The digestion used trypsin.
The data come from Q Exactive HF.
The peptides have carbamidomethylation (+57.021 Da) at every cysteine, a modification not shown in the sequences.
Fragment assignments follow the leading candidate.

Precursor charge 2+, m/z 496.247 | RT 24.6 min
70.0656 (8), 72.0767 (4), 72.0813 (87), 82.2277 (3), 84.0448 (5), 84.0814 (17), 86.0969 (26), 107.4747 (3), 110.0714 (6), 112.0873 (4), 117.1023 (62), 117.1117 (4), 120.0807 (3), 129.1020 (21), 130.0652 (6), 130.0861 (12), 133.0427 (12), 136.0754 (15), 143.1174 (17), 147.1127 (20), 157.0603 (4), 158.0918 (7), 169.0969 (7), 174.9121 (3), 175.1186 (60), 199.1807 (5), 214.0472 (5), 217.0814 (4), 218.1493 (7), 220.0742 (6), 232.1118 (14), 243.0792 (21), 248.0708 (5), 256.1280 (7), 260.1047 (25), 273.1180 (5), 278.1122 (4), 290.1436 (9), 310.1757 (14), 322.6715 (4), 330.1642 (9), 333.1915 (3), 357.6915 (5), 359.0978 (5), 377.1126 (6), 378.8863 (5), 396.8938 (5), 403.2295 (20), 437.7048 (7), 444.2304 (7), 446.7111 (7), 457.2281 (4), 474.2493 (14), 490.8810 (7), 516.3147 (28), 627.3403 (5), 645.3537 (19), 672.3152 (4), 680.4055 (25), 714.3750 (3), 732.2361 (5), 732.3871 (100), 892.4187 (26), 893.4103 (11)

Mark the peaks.
immonium V: 72.0813
immonium E-H2O: 84.0448
immonium L/I: 86.0969
immonium R-NH3: 112.0873
immonium C(cam): 133.0427
y1-NH3: 158.0918
y1: 175.1186
int. SE: 217.0814
int. CS-CO: 220.0742
a2: 232.1118
int. CS: 248.0708
b2: 260.1047
y2-NH3: 273.1180
y2: 290.1436
int. SEL: 330.1642
y6-H2O++: 357.6915
int. CSE: 377.1126
y3: 403.2295
y7-H2O++: 437.7048
y7++: 446.7111
y4: 516.3147
y5-H2O: 627.3403
y5: 645.3537
y6-H2O: 714.3750
y6: 732.3871
y7: 892.4187

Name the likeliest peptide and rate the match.
VCSELIDR 0.99

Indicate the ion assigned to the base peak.
The peak at m/z 732.3871 belongs to y6, i.e. the last 6 residues (SELIDR), charge 1+.